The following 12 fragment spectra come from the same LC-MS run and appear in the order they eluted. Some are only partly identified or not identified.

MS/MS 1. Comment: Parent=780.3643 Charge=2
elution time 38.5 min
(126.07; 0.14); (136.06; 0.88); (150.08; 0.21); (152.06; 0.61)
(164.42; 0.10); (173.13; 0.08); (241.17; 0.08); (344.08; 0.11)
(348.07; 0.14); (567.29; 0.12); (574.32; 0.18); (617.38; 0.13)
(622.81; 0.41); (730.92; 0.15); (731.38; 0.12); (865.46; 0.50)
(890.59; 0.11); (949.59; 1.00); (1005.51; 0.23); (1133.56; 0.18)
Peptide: VTQGAAS(ph)PGHGIQEK [0.90]
Formula: C62H103N20O25P
Mass error: -0.0 ppm
Bond coverage: 2 of 14
Stretches of unproven order: V1-S7, P8-H10, G11-K15
Identified fragments:
574.32: y5
865.46: y8 +PGH
1005.51: y10-H3PO4
1133.56: y12-H3PO4
567.29: y12-H3PO4(2+)
173.13: a2
731.38: parent-H3PO4(2+)

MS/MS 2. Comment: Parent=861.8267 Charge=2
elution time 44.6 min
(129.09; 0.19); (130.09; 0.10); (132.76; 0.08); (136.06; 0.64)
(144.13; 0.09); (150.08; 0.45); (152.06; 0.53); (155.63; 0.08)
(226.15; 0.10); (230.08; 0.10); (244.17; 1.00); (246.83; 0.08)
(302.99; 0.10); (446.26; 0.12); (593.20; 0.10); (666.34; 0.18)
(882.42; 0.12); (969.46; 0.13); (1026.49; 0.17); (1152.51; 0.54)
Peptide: GADNDGS(ph)GSESGYTTPK [0.90]
Formula: C65H100N19O34P
Mass error: -1.7 ppm
Bond coverage: 6 of 16
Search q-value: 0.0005
Stretches of unproven order: G1-S7, E10-S11, G12-Y13, P16-K17
Identified fragments:
244.17: y2 +PK
446.26: y4 +TT
666.34: y6 +GY
882.42: y8 +ES
969.46: y9 +S
1026.49: y10 +G
130.09: y1-NH3
226.15: y2-H2O
1152.51: y12-H3PO4
230.08: int DN

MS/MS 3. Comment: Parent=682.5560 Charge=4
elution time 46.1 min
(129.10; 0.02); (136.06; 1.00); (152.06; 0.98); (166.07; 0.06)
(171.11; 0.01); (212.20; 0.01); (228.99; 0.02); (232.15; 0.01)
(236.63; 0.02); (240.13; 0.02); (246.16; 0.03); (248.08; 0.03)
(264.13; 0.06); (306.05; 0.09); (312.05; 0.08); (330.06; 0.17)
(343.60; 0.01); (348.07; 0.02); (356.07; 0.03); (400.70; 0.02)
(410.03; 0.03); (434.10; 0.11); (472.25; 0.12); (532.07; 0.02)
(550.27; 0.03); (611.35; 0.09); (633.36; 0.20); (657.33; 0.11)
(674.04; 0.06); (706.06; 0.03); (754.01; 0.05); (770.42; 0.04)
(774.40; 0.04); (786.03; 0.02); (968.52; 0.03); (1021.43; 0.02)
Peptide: QKSS(ph)PVNNHHS(ph)PGQTPTLGQPEAR [0.20]; or QKSS(ph)PVNNHHSPGQT(ph)PTLGQPEAR [0.15]; or QKSSPVNNHHS(ph)PGQT(ph)PTLGQPEAR [0.10]; or QKS(ph)SPVNNHHS(ph)PGQTPTLGQPEAR [0.05]; or other [0.50]
Positional isomers that this scan does not fully resolve.
Identified fragments under the best match:
246.16: y2 +AR
472.25: y4 +PE
236.63: y4(2+)
657.33: y6 +GQ
770.42: y7 +L
968.52: y9 +PT
240.13: b2-NH3

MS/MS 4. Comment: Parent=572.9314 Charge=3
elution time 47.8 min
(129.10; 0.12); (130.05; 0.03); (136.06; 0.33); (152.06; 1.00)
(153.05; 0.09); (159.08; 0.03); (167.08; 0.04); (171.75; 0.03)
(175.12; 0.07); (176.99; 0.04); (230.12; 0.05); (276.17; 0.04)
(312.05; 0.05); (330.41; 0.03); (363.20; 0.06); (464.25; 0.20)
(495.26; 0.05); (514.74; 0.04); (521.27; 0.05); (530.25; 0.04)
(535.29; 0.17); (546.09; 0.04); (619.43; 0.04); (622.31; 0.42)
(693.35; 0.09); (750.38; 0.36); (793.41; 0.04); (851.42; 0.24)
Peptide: TS(ph)PTVATQTGASATSTR [0.70]; or T(ph)SPTVATQTGASATSTR [0.10]; or TSPT(ph)VATQTGASATSTR [0.10]; or TSPTVAT(ph)QTGASATSTR [0.05]
Positional isomers that this scan does not fully resolve.
Identified fragments under the best match:
175.12: y1 +R
276.17: y2 +T
363.20: y3 +S
464.25: y4 +T
535.29: y5 +A
622.31: y6 +S
693.35: y7 +A
750.38: y8 +G
851.42: y9 +T
159.08: int TG
230.12: int TQ

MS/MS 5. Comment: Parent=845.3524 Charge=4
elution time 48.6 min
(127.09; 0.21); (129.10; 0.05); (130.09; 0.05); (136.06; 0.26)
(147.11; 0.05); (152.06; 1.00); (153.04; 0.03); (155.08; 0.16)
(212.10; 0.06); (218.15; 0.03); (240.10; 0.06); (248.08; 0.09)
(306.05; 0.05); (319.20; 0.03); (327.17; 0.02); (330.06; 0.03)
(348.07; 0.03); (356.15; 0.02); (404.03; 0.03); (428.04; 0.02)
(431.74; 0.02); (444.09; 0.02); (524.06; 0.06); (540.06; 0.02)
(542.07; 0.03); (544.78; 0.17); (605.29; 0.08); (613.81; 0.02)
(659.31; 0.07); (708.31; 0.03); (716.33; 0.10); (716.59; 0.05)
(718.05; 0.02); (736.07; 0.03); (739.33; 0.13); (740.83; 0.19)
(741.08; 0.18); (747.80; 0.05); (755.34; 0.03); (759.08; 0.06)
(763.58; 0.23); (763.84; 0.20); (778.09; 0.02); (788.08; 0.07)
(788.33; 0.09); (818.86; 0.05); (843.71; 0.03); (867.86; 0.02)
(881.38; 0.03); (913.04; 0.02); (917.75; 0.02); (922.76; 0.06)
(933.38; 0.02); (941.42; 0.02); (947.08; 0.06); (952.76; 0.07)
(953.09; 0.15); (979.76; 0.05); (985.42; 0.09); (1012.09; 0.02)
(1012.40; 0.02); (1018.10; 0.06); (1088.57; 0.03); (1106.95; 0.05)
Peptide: ATGPPS(ph)QNSNIGTGRGSEGDC(cam)S(ph)PEDKNSVTAK [0.15]; or ATGPPSQNS(ph)NIGTGRGSEGDC(cam)S(ph)PEDKNSVTAK [0.15]; or ATGPPSQNSNIGTGRGS(ph)EGDC(cam)S(ph)PEDKNSVTAK [0.10]; or ATGPPSQNSNIGT(ph)GRGSEGDC(cam)S(ph)PEDKNSVTAK [0.05]; or other [0.55]
Positional isomers that this scan does not fully resolve.
Identified fragments under the best match:
147.11: y1 +K
218.15: y2 +A
319.20: y3 +T
431.74: y8(2+)
1088.57: y10 +PE
544.78: y10(2+)
327.17: b4
129.10: y1-H2O
130.09: y1-NH3
659.31: y12-H3PO4(2+)
155.08: b2-H2O
212.10: b3-H2O

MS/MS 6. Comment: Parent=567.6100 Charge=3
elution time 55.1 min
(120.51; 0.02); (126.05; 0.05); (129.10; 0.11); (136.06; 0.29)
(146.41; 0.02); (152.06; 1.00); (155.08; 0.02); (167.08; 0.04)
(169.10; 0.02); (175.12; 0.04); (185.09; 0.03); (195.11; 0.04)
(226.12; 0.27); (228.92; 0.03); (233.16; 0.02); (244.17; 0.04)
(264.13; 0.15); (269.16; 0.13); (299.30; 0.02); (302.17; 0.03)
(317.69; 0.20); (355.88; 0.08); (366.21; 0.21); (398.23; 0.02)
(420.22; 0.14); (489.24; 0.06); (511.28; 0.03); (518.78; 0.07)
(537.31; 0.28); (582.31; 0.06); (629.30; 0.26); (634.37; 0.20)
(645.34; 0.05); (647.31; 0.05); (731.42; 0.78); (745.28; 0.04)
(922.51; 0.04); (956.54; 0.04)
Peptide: ASS(ph)PPPQPQPPPPPAR [0.65]; or AS(ph)SPPPQPQPPPPPAR [0.20]
Positional isomers that this scan does not fully resolve.
Identified fragments under the best match:
175.12: y1 +R
537.31: y5
269.16: y5(2+)
634.37: y6 +P
317.69: y6(2+)
731.42: y7 +P
366.21: y7(2+)
956.54: y9 +PQ
745.28: b7
647.31: b7-H3PO4
420.22: int PPPQ
645.34: int PPPQPQ

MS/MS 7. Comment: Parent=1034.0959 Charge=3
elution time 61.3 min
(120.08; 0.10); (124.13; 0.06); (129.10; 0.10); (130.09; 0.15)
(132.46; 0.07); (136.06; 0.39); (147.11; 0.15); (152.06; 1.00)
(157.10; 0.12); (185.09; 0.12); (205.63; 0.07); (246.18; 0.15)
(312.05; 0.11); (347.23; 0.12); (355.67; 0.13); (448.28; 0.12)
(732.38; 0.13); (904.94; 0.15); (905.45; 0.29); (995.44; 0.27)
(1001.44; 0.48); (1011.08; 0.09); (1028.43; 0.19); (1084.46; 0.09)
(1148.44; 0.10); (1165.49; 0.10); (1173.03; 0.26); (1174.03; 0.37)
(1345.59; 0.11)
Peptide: SPQNDDHS(ph)DTDSEENRDNQQFLTTVK [0.55]; or SPQNDDHSDT(ph)DSEENRDNQQFLTTVK [0.20]; or S(ph)PQNDDHSDTDSEENRDNQQFLTTVK [0.10]; or SPQNDDHSDTDS(ph)EENRDNQQFLTTVK [0.05]
Positional isomers that this scan does not fully resolve.
Identified fragments under the best match:
147.11: y1 +K
246.18: y2 +V
347.23: y3 +T
448.28: y4 +T
732.38: y12(2+)
904.94: y15(2+) +SEE
185.09: b2 +SP
129.10: y1-H2O
130.09: y1-NH3
1345.59: y23-H3PO4(2+)
157.10: a2
1001.44: parent-H3PO4(3+)
1028.43: parent-NH3(3+)
120.08: Imm-F

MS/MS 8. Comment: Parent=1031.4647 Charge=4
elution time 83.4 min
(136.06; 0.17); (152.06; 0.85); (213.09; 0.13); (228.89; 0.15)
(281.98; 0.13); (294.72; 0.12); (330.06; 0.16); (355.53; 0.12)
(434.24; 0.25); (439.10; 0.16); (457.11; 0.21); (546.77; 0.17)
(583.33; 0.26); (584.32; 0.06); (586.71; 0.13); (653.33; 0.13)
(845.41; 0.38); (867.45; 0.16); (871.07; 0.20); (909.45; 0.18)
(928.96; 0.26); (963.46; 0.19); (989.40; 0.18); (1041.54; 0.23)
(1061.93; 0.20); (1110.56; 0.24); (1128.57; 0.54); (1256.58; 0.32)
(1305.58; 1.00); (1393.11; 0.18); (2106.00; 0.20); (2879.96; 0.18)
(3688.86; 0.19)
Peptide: RPPSQSLTSSSLSSPDIFDS(ph)PS(ph)PEEDKEEHISLAHR [0.35]; or RPPSQSLTSSSLSS(ph)PDIFDSPS(ph)PEEDKEEHISLAHR [0.10]; or RPPSQSLTSSSLSS(ph)PDIFDS(ph)PSPEEDKEEHISLAHR [0.05]; or other [0.50]
Positional isomers that this scan does not fully resolve.
Identified fragments under the best match:
583.33: y5
845.41: y14(2+)
653.33: b6
867.45: b8 +LT
434.24: b8(2+)
1041.54: b10 +SS
1128.57: b11 +S
1305.58: y22-H3PO4(2+)
1110.56: b11-H2O

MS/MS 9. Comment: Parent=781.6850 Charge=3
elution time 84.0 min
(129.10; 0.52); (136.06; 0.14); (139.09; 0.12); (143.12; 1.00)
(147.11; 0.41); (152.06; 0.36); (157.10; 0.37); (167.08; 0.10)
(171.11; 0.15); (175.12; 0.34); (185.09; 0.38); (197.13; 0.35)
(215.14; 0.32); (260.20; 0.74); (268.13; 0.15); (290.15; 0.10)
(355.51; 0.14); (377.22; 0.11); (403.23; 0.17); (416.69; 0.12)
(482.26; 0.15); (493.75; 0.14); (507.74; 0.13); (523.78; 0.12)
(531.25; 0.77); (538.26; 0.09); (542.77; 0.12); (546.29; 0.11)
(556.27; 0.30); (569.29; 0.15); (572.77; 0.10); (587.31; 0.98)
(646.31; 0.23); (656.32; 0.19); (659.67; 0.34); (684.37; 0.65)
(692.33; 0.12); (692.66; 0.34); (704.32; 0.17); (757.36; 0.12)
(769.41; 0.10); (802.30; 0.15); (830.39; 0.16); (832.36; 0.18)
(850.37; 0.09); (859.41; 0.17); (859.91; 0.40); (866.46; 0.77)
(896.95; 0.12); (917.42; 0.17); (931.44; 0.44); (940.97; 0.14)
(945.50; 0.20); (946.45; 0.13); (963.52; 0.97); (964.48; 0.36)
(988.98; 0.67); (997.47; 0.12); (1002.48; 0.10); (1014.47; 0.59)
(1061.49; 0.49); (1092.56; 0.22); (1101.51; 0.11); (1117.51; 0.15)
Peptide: GLPSTSSKEDVT(ph)PPLS(ph)PDDLK [0.85]; or other [0.15]
Formula: C94H157N23O42P2
Mass error: +0.0 ppm
Bond coverage: 6 of 20
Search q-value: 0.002
Stretches of unproven order: G1-L2, P3-D10, V11-T12, P13-S16, P17-D19
Identified fragments:
147.11: y1 +K
260.20: y2 +L
587.31: y5 +PDD
1061.49: y9
531.25: y9(2+)
171.11: b2 +GL
1002.48: b10
129.10: y1-H2O
569.29: y5-H2O
656.32: y6-H3PO4
769.41: y7-H3PO4
850.37: y7-NH3
866.46: y8-H3PO4
963.52: y9-H3PO4
482.26: y9-H3PO4(2+)
572.77: y10-H3PO4(2+)
143.12: a2

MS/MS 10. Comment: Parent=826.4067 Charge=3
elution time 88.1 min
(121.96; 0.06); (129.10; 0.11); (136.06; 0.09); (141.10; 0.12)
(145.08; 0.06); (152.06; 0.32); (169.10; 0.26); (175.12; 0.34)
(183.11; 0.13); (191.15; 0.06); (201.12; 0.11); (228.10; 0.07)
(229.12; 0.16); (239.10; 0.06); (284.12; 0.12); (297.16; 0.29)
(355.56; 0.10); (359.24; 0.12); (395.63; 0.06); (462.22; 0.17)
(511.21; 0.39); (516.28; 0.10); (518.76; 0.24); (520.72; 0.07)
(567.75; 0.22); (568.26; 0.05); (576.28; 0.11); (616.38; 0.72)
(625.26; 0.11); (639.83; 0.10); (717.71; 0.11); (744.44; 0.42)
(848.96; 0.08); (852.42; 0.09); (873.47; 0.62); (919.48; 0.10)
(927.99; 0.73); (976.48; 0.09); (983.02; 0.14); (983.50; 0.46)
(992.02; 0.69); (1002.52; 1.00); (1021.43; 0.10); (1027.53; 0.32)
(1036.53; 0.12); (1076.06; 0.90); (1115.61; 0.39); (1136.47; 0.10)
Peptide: LDPAQSAS(ph)RENLLEEQGSIALR [0.65]; or LDPAQS(ph)ASRENLLEEQGSIALR [0.30]
Positional isomers that this scan does not fully resolve.
Identified fragments under the best match:
175.12: y1 +R
359.24: y3 +AL
616.38: y6 +GSI
744.44: y7 +Q
873.47: y8 +E
1002.52: y9 +E
1115.61: y10 +L
229.12: b2 +LD
625.26: b11(2+)
848.96: y15-H3PO4(2+)
927.99: y17-H3PO4(2+)
992.02: y18-H3PO4(2+)
1027.53: y19-H3PO4(2+)
1076.06: y20-H3PO4(2+)
576.28: b11-H3PO4(2+)
201.12: a2
141.10: int PA-CO
169.10: int PA
284.12: int DPA
297.16: int PAQ

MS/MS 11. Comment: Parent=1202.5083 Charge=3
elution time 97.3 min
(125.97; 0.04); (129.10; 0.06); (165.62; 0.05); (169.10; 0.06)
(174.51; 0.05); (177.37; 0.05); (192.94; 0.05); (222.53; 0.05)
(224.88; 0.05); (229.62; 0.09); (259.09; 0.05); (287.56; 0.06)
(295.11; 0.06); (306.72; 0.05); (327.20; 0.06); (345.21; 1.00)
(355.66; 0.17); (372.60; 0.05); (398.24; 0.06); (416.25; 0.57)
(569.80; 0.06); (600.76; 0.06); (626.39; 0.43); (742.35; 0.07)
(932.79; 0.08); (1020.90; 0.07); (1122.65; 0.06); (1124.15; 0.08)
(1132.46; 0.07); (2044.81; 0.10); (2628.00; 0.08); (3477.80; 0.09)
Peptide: YMAENPTAGVVQEEEEDNLEYDS(ph)DGNPIAPTK [0.50]; or YMAENPT(ph)AGVVQEEEEDNLEYDSDGNPIAPTK [0.05]; or YMAENPTAGVVQEEEEDNLEY(ph)DSDGNPIAPTK [0.05]; or other [0.40]
Positional isomers that this scan does not fully resolve.
Identified fragments under the best match:
345.21: y3 +PTK
416.25: y4 +A
626.39: y6 +PI
295.11: b2 +YM
129.10: y1-H2O
327.20: y3-H2O
398.24: y4-H2O
169.10: int AP
259.09: int EE

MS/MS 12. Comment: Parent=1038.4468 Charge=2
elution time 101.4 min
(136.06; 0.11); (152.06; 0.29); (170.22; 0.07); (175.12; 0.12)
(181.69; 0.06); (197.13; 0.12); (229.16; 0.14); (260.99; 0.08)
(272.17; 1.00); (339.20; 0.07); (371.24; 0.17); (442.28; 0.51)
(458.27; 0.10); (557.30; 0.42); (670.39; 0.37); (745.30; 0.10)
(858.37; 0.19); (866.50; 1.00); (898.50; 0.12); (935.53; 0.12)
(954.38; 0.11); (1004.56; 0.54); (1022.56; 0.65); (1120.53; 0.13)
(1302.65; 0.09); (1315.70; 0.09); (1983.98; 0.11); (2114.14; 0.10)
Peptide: AGMSSNQS(ph)ISS(ph)PVLDAVPR [0.60]; or AGMS(ph)SNQSISS(ph)PVLDAVPR [0.20]; or AGMSS(ph)NQSISS(ph)PVLDAVPR [0.15]
Positional isomers that this scan does not fully resolve.
Identified fragments under the best match:
175.12: y1 +R
272.17: y2 +P
371.24: y3 +V
442.28: y4 +A
557.30: y5 +D
670.39: y6 +L
866.50: y8 +PV
1120.53: y10 +SS(ph)
935.53: y9-H3PO4
1022.56: y10-H3PO4
1302.65: y12-H3PO4
858.37: b9-H3PO4
197.13: int PV

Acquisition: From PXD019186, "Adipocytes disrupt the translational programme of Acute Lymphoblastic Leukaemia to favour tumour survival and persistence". The sample was taken from Homo sapiens. Experimental condition: strain: Nalm-6; material: leukaemia cells isolated from co-culture; health: acute lymphoblastic leukaemia; medium: RPMI 1640 with 10% FBS; extract: phosphopeptides (TiO2 enrichment). Enzyme: trypsin. Acquired on Q Exactive.